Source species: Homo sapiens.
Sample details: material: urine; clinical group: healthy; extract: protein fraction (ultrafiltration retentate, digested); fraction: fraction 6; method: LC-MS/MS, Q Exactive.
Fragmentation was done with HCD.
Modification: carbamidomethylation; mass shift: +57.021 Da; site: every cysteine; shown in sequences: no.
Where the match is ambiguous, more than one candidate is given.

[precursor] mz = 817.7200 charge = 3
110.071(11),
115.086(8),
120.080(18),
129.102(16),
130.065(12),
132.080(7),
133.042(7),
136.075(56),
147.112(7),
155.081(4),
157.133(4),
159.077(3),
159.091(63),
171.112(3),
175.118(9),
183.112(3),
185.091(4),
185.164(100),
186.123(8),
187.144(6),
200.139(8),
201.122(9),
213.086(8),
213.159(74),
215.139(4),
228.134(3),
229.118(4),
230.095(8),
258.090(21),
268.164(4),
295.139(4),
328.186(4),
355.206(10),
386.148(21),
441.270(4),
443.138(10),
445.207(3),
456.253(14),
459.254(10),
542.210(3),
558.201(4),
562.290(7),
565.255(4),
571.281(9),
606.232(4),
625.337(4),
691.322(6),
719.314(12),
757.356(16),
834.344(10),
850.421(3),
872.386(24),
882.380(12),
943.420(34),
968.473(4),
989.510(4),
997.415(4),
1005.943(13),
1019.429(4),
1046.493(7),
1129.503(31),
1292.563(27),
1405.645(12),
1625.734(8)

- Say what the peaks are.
  y1 +K	147.112
y3 +HA	355.206
y4 +T	456.253
y5 +D	571.281
y6 +W	757.356
y7 +D	872.386
y8 +A	943.420
y9 +W	1129.503
y9(2+)	565.255
y10 +Y	1292.563
y11 +L	1405.645
y13 +GY	1625.734
y16(2+) +PCQ	1005.943
b2 +IV	213.159
b4 +LD	441.270
b9	1046.493
y1-H2O	129.102
y2-H2O	200.139
y2-NH3	201.122
y16-NH3(2+)	997.415
a2	185.164
internal-DP-CO	185.091
internal-DP	213.086
internal-LD	229.118
internal-PC-CO	230.095
internal-PC	258.090
internal-VLD	328.186
internal-PCQ	386.148
internal-PCQGY	606.232
internal-PCQGYL	719.314
immonium H	110.071
immonium C(cam)	133.042
immonium Y	136.075
immonium W	159.091

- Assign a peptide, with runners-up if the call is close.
  IVLDPCQGYLYWADWDTHAK
Probability correct: 0.99
Next best: none in contention

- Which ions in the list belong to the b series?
  b2, b4 and b9.

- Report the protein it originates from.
  Low-density lipoprotein receptor-related protein 2 (LRP2, P98164), residues 2512 to 2531.

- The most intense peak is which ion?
  mz=185.164; ion=a2; description=the first 2 residues (IV), charge 1+, minus CO

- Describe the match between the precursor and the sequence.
  Calculation gives m/z 817.7194, hence an error of +0.7 ppm.